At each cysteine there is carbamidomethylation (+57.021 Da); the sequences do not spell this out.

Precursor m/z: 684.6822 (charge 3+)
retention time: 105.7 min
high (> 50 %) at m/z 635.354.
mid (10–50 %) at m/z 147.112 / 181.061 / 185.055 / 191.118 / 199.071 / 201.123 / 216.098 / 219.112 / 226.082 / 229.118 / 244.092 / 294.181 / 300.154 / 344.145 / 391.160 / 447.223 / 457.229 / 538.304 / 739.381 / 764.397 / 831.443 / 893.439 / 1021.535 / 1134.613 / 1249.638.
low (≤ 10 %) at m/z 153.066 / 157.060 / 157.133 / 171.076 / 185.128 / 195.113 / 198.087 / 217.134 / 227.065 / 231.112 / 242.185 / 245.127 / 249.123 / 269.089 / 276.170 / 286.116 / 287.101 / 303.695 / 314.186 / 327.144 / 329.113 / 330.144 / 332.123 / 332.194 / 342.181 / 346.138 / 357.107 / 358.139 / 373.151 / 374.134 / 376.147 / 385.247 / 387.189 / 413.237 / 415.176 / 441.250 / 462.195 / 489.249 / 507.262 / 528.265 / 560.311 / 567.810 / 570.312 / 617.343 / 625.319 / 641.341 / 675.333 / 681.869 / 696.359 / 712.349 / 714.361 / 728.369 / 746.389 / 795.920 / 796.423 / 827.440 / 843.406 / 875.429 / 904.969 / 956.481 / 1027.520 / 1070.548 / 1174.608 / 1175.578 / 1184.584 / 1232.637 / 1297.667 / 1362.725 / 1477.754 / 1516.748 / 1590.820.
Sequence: NEFALDIDLKEEPPFFK 0.99
Mods: none
Chemical formula: C97H142N20O29
Precursor mass error: -0.2 ppm
Matched intensity: 76%
Bond coverage: 15 of 16
Source protein: ABC transporter ATP-binding protein (IGS65_006535, A0AAX1K1R1)
Position in protein: 292-308
Protein's organism: Streptococcus mutans
Observed mass: 2051.025 Da
Assigned peaks: {"147.112": "y1", "157.133": "internal AL-28", "185.128": "internal AL", "191.118": "internal FA-28", "195.113": "internal PP", "201.123": "internal LD-28", "216.098": "a2", "217.134": "internal PF-28", "219.112": "internal FA", "226.082": "b2-18", "227.065": "b2-17", "229.118": "internal LD", "242.185": "internal LK", "244.092": "b2", "245.127": "internal PF", "276.170": "y2-18", "294.181": "y2", "300.154": "internal ALD", "332.194": "internal FAL", "342.181": "internal PPF", "344.145": "internal DID", "373.151": "b3-18", "374.134": "b3-17", "387.189": "internal KEE", "391.160": "b3", "413.237": "internal ALDI", "441.250": "y3", "447.223": "y7(2+)", "457.229": "internal LDID", "462.195": "b4", "489.249": "internal PPFF", "538.304": "y4", "567.810": "y9(2+)", "625.319": "y10(2+)", "635.354": "y5", "681.869": "y11(2+)", "739.381": "y12(2+)", "746.389": "y6-18", "764.397": "y6", "795.920": "y13(2+)", "796.423": "y13(2+) iso1", "831.443": "y14(2+)", "875.429": "y7-18", "893.439": "y7", "904.969": "y15(2+)", "1021.535": "y8", "1134.613": "y9", "1249.638": "y10", "1362.725": "y11", "1477.754": "y12", "1590.820": "y13"}

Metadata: organism=Streptococcus mutans serotype C. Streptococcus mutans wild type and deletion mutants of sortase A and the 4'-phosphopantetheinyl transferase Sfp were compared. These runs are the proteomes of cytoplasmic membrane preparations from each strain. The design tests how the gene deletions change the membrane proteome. Sample conditions: material: cytoplasmic membrane; medium: Terleckyj defined medium; genotype: srtA deletion. Digestion protease: trypsin. Note that the instrument was Q Exactive HF.